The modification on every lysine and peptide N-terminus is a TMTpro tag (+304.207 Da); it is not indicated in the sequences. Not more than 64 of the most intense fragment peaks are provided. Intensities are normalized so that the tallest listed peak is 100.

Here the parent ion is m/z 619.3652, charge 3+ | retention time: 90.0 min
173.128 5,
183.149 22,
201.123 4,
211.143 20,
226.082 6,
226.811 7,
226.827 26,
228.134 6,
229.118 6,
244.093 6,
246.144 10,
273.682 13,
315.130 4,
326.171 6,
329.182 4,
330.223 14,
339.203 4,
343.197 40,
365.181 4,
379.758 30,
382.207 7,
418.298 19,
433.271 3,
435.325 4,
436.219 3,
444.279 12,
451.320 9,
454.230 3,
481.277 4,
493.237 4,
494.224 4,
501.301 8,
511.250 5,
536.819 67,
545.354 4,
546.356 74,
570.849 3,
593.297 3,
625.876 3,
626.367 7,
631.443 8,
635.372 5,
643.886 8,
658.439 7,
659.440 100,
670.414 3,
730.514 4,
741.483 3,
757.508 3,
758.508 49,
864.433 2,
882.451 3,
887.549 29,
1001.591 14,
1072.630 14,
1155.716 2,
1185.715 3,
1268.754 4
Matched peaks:
y2+: 246.144
y3+: 343.197
b1+: 418.298
b2+: 546.356
b3+: 659.440
b4+: 758.508
b5+: 887.549
b6+: 1001.591
b7+: 1072.630
b8+: 1185.715
y2-H2O+: 228.134
y2-NH3+: 229.118
y3-NH3+: 326.171
y4-NH3+: 454.230
b4-NH3+: 741.483
b9-H2O+: 1268.754
a3+: 631.443
a4+: 730.514
internal TV-CO: 173.128
internal PL-CO: 183.149
internal TV: 201.123
internal PL: 211.143
internal EN-H2O: 226.082
internal EN: 244.093
internal ENA: 315.130
internal TVQ: 329.182
internal QPL: 339.203
Proposed sequence: LQLVENALTVQPLN
How sure: 99%
Mods: only the fixed ones | Elemental formula: C77[13C]7H143N19[15N]2O25 | Precursor mass error: -0.1 ppm | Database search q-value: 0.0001 | Measured neutral mass: 1855.074 Da

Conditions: Cleavage enzyme: trypsin. Measured on Orbitrap Fusion Lumos.